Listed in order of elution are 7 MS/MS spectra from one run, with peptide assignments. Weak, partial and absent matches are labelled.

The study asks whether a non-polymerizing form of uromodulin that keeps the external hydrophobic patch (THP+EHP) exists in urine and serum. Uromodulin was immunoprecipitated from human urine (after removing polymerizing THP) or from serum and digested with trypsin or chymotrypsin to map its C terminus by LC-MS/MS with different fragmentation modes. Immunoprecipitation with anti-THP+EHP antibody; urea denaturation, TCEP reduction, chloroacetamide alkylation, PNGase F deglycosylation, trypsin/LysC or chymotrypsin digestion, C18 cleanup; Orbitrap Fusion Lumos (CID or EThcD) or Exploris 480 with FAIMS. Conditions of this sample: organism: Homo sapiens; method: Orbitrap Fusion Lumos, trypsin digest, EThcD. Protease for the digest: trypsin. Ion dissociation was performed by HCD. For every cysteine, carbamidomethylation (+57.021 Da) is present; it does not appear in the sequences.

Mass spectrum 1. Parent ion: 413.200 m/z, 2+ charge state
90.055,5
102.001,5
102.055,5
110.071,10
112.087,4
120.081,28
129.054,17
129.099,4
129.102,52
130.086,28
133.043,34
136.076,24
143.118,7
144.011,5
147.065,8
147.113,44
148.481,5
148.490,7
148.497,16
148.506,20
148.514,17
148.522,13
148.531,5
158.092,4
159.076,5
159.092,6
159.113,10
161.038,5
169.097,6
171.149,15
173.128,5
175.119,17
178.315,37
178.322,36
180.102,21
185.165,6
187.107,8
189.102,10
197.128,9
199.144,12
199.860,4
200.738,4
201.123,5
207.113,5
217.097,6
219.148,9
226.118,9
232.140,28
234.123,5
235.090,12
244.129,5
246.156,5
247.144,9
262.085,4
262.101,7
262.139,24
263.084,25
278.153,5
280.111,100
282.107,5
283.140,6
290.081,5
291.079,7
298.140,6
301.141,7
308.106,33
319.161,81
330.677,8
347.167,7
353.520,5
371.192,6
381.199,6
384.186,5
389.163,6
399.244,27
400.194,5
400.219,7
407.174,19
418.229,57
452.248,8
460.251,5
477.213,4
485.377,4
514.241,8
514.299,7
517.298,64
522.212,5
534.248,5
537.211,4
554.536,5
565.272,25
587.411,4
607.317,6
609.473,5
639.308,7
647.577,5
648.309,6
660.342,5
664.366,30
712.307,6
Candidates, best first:
#1 CFVVGDK isolated at M+1	0.90
Assigned peaks: 120.081 [imm F]; 129.102 [y1-H2O]; 130.086 [y1-NH3]; 133.043 [a1]; 147.113 [y1]; 171.149 [internal VV-CO]; 199.144 [internal VV]; 219.148 [internal FV-CO]; 244.129 [y2-H2O]; 247.144 [internal FV]; 262.139 [y2]; 280.111 [a2]; 308.106 [b2]; 319.161 [y3]; 371.192 [internal VVGD]; 389.163 [b3-H2O]; 400.219 [y4-H2O]; 407.174 [b3]; 418.229 [y4]; 517.298 [y5]; 664.366 [y6]

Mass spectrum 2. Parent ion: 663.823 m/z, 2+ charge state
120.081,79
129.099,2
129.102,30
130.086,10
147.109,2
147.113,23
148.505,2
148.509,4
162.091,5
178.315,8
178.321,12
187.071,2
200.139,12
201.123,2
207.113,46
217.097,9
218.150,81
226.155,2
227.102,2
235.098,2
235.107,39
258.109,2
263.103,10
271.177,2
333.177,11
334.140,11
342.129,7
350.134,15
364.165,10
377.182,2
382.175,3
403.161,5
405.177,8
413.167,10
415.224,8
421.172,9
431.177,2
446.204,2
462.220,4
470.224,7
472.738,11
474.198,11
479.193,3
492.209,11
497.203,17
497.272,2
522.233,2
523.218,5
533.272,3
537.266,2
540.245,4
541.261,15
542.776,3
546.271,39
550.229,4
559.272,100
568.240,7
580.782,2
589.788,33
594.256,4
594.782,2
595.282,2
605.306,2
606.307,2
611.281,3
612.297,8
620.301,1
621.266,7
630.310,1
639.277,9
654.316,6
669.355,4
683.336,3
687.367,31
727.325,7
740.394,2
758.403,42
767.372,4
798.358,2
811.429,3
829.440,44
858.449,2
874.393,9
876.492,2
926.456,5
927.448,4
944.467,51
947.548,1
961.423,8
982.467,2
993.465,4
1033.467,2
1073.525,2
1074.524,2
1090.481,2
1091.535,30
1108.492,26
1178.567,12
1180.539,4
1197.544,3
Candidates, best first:
#1 FSFDAAKPEDAK isolated at M+1	0.99
Assigned peaks: 120.081 [imm F]; 129.102 [y1-H2O]; 130.086 [y1-NH3]; 147.113 [y1]; 187.071 [internal DA]; 200.139 [y2-H2O]; 201.123 [y2-NH3]; 207.113 [a2]; 217.097 [b2-H2O]; 218.150 [y2]; 226.155 [internal KP]; 227.102 [internal PE]; 235.107 [b2]; 258.109 [internal DAA]; 263.103 [internal FD]; 271.177 [internal AAK]; 333.177 [y3]; 334.140 [internal FDA]; 342.129 [internal PED]; 350.134 [internal SFD]; 364.165 [b3-H2O]; 382.175 [b3]; 405.177 [internal FDAA]; 413.167 [internal PEDA]; 415.224 [y8++]; 421.172 [internal SFDA]; 462.220 [y4]; 470.224 [internal KPED]; 472.738 [y9++]; 479.193 [b4-H2O]; 497.203 [b4]; 537.266 [y10-H2O++]; 540.245 [a5]; 541.261 [y5-H2O]; 546.271 [y10++]; 550.229 [b5-H2O]; 559.272 [y5]; 568.240 [b5]; 580.782 [y11-H2O++]; 589.788 [y11++]; 611.281 [a6]; 621.266 [b6-H2O]; 639.277 [b6]; 654.316 [prec-H2O++]; 669.355 [y6-H2O]; 687.367 [y6]; 740.394 [y7-H2O]; 758.403 [y7]; 767.372 [b7]; 811.429 [y8-H2O]; 829.440 [y8]; 926.456 [y9-H2O]; 927.448 [y9-NH3]; 944.467 [y9]; 993.465 [b9]; 1073.525 [y10-H2O]; 1074.524 [y10-H2O isotope]; 1090.481 [b10-H2O]; 1091.535 [y10]; 1108.492 [b10]; 1178.567 [y11]

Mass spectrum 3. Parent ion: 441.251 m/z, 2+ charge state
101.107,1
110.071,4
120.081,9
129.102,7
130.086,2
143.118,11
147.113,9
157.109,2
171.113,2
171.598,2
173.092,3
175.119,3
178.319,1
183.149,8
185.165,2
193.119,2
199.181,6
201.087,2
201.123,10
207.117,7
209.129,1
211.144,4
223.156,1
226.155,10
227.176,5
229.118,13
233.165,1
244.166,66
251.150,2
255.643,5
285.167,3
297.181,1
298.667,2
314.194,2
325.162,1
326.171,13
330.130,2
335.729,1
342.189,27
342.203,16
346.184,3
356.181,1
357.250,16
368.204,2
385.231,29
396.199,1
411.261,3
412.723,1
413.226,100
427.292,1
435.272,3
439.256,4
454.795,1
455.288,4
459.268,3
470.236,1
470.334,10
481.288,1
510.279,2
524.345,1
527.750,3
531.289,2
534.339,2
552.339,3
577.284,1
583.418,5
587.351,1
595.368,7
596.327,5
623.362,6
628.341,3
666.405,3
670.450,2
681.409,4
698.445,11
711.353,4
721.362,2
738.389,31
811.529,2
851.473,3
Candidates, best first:
#1 AEFVFIR	0.35
#2 something unlisted	0.65
Assigned peaks: 120.081 [imm F]; 157.109 [y1-H2O]; 173.092 [a2]; 175.119 [y1]; 201.087 [b2]; 435.272 [y3]; 534.339 [y4]; 681.409 [y5]

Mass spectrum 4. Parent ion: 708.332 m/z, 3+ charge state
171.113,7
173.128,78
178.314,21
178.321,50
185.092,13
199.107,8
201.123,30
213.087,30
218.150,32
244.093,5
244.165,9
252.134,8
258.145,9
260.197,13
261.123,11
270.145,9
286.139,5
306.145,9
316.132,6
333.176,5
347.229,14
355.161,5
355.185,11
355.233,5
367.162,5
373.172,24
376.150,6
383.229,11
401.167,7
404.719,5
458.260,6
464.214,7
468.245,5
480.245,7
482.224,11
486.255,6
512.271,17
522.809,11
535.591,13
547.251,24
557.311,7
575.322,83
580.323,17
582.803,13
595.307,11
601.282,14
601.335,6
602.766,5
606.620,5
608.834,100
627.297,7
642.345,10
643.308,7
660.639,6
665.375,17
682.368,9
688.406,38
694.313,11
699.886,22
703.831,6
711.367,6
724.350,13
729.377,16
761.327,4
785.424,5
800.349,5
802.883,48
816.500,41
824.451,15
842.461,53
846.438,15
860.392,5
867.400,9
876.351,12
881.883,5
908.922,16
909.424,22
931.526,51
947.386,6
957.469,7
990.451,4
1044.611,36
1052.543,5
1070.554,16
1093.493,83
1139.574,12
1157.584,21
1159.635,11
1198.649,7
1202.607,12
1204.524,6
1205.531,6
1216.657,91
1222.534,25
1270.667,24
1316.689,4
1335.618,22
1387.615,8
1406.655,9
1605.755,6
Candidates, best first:
#1 AAYPDPTALEPESHYFDAK isolated at M+1	0.99
Assigned peaks: 201.123 [y2-NH3]; 218.150 [y2]; 252.134 [internal PTA-H2O]; 270.145 [internal PTA]; 306.145 [b3]; 333.176 [y3]; 376.150 [internal YPD]; 383.229 [internal PTAL]; 480.245 [y4]; 482.224 [internal PDPTA]; 512.271 [internal PTALE]; 547.251 [y9++]; 595.307 [internal PDPTAL]; 602.766 [y10-H2O++]; 643.308 [y5]; 660.639 [y17+++]; 703.831 [y12++]; 761.327 [internal PESHYF]; 802.883 [y14++]; 860.392 [y15++]; 867.400 [y7]; 908.922 [y16++]; 909.424 [y16++ isotope]; 990.451 [y17++]; 1093.493 [y9]; 1204.524 [y10-H2O]; 1205.531 [y10-H2O isotope]; 1222.534 [y10]; 1335.618 [y11]; 1406.655 [y12]

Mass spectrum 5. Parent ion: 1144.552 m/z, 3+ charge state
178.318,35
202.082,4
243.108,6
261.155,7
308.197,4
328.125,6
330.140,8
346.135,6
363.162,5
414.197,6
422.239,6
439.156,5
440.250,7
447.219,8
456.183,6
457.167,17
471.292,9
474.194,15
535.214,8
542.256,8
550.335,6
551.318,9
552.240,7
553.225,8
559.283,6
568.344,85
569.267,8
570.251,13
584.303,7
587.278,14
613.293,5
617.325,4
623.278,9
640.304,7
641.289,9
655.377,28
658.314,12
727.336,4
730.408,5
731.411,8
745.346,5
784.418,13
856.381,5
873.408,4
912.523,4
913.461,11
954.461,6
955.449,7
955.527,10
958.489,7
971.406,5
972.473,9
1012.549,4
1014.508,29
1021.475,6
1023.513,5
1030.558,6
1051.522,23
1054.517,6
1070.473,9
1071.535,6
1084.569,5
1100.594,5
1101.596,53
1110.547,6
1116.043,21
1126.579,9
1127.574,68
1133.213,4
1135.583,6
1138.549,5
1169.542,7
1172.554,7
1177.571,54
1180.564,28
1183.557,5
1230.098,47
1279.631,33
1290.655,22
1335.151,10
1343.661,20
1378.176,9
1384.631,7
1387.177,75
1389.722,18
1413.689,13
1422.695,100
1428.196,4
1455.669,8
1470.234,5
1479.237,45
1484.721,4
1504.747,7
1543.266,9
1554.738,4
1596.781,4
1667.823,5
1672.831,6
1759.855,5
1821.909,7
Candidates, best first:
#1 GSSNQLASQVVEEGERSPADVIYTEESPPLNK isolated at M+1	0.90
Assigned peaks: 202.082 [internal SN]; 243.108 [internal NQ]; 261.155 [y2]; 308.197 [internal PPL]; 328.125 [b4-H2O]; 330.140 [internal SNQ]; 346.135 [b4]; 422.239 [internal PPLN]; 456.183 [b5-H2O]; 457.167 [b5-NH3]; 471.292 [y4]; 474.194 [b5]; 551.318 [y5-NH3]; 559.283 [a6]; 568.344 [y5]; 569.267 [b6-H2O]; 570.251 [b6-NH3]; 587.278 [b6]; 640.304 [b7-H2O]; 641.289 [b7-NH3]; 655.377 [y6]; 658.314 [b7]; 727.336 [b8-H2O]; 745.346 [b8]; 784.418 [y7]; 856.381 [b9-NH3]; 873.408 [b9]; 913.461 [y8]; 954.461 [b10-H2O]; 955.449 [b10-NH3]; 958.489 [y17++]; 972.473 [b10]; 1014.508 [y9]; 1021.475 [b20++]; 1051.522 [y19++]; 1054.517 [b11-NH3]; 1071.535 [b11]; 1116.043 [y20++]; 1138.549 [prec-NH3+++]; 1177.571 [y10]; 1180.564 [y21++]; 1183.557 [b12-NH3]; 1230.098 [y22++]; 1279.631 [y23++]; 1290.655 [y11]; 1335.151 [y24-NH3++]; 1343.661 [y24++]; 1378.176 [y25-H2O++]; 1387.177 [y25++]; 1389.722 [y12]; 1413.689 [y26-H2O++]; 1422.695 [y26++]; 1470.234 [y27-H2O++]; 1479.237 [y27++]; 1504.747 [y13]; 1543.266 [y28++]; 1672.831 [y15]

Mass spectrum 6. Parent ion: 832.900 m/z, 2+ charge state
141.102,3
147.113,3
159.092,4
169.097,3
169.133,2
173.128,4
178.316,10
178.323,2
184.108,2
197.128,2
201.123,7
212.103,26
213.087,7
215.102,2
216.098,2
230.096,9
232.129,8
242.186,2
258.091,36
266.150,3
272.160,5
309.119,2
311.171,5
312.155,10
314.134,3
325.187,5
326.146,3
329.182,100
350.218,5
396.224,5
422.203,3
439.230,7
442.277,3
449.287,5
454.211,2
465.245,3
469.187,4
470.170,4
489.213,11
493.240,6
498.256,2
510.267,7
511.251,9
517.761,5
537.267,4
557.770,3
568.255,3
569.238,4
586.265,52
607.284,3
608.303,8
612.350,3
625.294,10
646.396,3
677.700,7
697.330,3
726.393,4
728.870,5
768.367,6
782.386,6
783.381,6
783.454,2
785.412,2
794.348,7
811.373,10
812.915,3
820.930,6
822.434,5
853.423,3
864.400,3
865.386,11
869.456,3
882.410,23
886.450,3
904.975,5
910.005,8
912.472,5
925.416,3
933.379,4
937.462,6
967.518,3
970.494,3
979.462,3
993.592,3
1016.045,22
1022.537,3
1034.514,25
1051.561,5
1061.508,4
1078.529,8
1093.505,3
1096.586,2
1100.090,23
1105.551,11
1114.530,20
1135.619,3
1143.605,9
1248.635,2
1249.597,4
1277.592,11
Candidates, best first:
#1 NPNLADWAPVPCPNV isolated at M+1	0.99
Assigned peaks: 141.102 [internal AP-CO]; 159.092 [imm W]; 169.097 [internal AP]; 169.133 [internal PV-CO]; 184.108 [a2]; 197.128 [internal PV]; 212.103 [b2]; 215.102 [y2-NH3]; 230.096 [internal PC-CO]; 232.129 [y2]; 258.091 [internal PC]; 309.119 [b3-NH3]; 311.171 [y3-H2O]; 312.155 [y3-NH3]; 325.187 [internal PNL]; 326.146 [b3]; 329.182 [y3]; 396.224 [internal PNLA]; 422.203 [b4-NH3]; 439.230 [b4]; 454.211 [internal PVPC]; 469.187 [internal PCPN]; 489.213 [y4]; 493.240 [b5-NH3]; 510.267 [b5]; 511.251 [internal PNLAD]; 569.238 [y5-NH3]; 586.265 [y5]; 607.284 [b6-H2O]; 625.294 [b6]; 697.330 [internal PNLADW]; 782.386 [y7]; 783.381 [a7]; 794.348 [b7-NH3]; 811.373 [b7]; 853.423 [y8]; 864.400 [b8-H2O]; 865.386 [b8-NH3]; 882.410 [b8]; 979.462 [b9]; 1061.508 [b10-NH3]; 1078.529 [b10]

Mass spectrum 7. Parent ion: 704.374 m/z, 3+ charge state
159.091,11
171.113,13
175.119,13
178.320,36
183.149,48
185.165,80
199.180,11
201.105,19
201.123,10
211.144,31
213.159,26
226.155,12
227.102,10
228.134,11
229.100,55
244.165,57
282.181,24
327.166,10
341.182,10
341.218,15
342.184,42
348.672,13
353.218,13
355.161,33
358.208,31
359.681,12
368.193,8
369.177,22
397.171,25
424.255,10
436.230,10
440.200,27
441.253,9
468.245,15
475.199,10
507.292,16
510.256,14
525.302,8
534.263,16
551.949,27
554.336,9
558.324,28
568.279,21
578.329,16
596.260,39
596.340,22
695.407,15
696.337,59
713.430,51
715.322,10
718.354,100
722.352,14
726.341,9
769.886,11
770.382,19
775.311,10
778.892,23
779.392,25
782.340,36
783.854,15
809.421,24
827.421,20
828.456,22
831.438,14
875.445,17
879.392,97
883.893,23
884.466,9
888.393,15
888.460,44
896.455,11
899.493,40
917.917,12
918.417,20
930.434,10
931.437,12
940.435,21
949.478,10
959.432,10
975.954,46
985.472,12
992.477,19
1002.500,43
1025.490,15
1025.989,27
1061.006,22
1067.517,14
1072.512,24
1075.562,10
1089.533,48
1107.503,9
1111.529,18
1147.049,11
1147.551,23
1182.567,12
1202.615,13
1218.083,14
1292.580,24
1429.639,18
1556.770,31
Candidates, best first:
#1 VIPMLPEQLSNGLCSLNPK isolated at M+1	0.99
Assigned peaks: 185.165 [a2]; 213.159 [b2]; 226.155 [y2-H2O]; 244.165 [y2]; 341.182 [y3-NH3]; 342.184 [internal IPM]; 355.161 [internal PEQ]; 358.208 [y3]; 359.681 [y6++]; 441.253 [b4]; 468.245 [internal LPEQ]; 475.199 [internal CSLN]; 554.336 [b5]; 558.324 [y5]; 568.279 [internal PMLPE]; 696.337 [internal PMLPEQ]; 718.354 [y6]; 769.886 [y14-H2O++]; 770.382 [y14-NH3++]; 778.892 [y14++]; 779.392 [y14++ isotope]; 831.438 [y7]; 888.460 [y8]; 949.478 [y17++]; 985.472 [y9-NH3]; 1002.500 [y9]; 1072.512 [y10-NH3]; 1089.533 [y10]; 1202.615 [y11]; 1556.770 [y14]